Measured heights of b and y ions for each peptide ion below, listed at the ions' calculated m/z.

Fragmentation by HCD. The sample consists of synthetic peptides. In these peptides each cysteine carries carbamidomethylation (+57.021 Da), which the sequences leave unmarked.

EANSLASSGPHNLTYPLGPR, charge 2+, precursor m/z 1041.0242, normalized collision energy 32
175.119=8 [y1],201.087=8 [b2],272.172=10 [y2],315.130=13 [b3],329.193=22 [y3],402.162=21 [b4],
442.277=4 [y4],515.246=11 [b5],539.330=100 [y5],584.317=5 [y10²⁺],586.283=8 [b6],632.844=8 [y11²⁺],
661.354=8 [y12²⁺],702.393=32 [y6],704.870=14 [y13²⁺],748.386=26 [y14²⁺],771.863=4 [b15²⁺],783.905=29 [y15²⁺],
803.441=40 [y7],840.447=15 [y16²⁺],883.963=10 [y17²⁺],916.525=25 [y8],940.984=12 [y18²⁺],976.503=6 [y19²⁺],
1030.568=39 [y9],1051.480=13 [b11],1165.523=9 [b12],1167.627=10 [y10],1264.680=48 [y11],1278.607=10 [b13],
1321.701=57 [y12],1408.733=40 [y13],1495.765=59 [y14],1542.718=7 [b15],1566.802=48 [y15],1679.886=7 [y16]

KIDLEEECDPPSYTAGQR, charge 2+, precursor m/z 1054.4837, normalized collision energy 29
175.119=4 [y1],242.186=2 [b2],357.213=6 [b3],360.199=3 [y3],431.236=2 [y4],470.297=3 [b4],
532.284=5 [y5],599.340=6 [b5],695.347=2 [y6],728.383=5 [b6],782.379=2 [y7],857.425=5 [b7],
879.432=6 [y8],976.485=100 [y9],1017.456=3 [b8],1091.512=5 [y10],1132.483=40 [b9],1251.542=4 [y11],
1380.585=3 [y12],1509.627=1 [y13]

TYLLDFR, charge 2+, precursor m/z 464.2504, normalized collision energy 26
175.119=2 [y1],265.118=45 [b2],322.187=47 [y2],332.195=2 [y5²⁺],378.202=7 [b3],413.727=1 [y6²⁺],
437.214=13 [y3],550.298=37 [y4],663.382=100 [y5],826.446=6 [y6]

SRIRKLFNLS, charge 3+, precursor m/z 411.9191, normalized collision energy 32
106.050=15 [y1],219.134=3 [y2],244.140=1 [b2],321.214=2 [b5²⁺],377.756=2 [b6²⁺],451.290=11 [b7²⁺],
508.312=100 [b8²⁺],513.326=2 [b4],564.854=8 [b9²⁺]

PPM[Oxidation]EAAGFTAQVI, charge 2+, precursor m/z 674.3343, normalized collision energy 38
132.102=38 [y1],231.170=39 [y2],342.148=19 [b3],471.191=39 [b4],542.228=40 [b5],613.265=56 [b6],
670.286=100 [b7],817.355=72 [b8],918.403=37 [b9],989.440=29 [b10],1117.498=17 [b11]

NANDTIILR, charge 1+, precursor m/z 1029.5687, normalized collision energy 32
175.119=42 [y1],288.203=6 [y2],401.287=7 [y3],415.157=8 [b4],514.371=4 [y4],516.205=23 [b5],
615.419=100 [y5],629.289=15 [b6],730.446=4 [y6],742.373=6 [b7]

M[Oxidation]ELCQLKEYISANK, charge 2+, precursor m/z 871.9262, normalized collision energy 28
147.113=26 [y1],261.156=59 [y2],277.085=43 [b2],332.193=37 [y3],390.169=61 [b3],419.225=100 [y4],
524.744=3 [b8²⁺],532.309=28 [y5],550.200=13 [b4],606.275=5 [b9²⁺],677.345=27 [y11²⁺],678.259=18 [b5],
695.372=32 [y6],706.333=5 [b11²⁺],733.887=71 [y12²⁺],741.852=2 [b12²⁺],791.343=31 [b6],798.409=7 [y13²⁺],
798.873=9 [b13²⁺],824.415=36 [y7],919.438=3 [b7],952.510=48 [y8],1048.480=22 [b8],1065.594=30 [y9],
1193.652=23 [y10],1211.543=19 [b9],1324.628=26 [b10],1353.683=30 [y11],1411.660=6 [b11],1466.767=8 [y12],
1482.697=5 [b12],1596.740=3 [b13]

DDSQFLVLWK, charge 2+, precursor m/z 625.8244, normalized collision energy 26
147.113=32 [y1],231.061=46 [b2],318.093=12 [b3],333.192=50 [y2],403.252=2 [y6²⁺],446.152=12 [b4],
446.276=64 [y3],467.281=4 [y7²⁺],510.797=11 [y8²⁺],545.345=42 [y4],593.220=18 [b5],658.429=52 [y5],
706.304=12 [b6],805.497=100 [y6],918.457=5 [b8],933.556=22 [y7],1020.588=28 [y8],1104.536=2 [b9]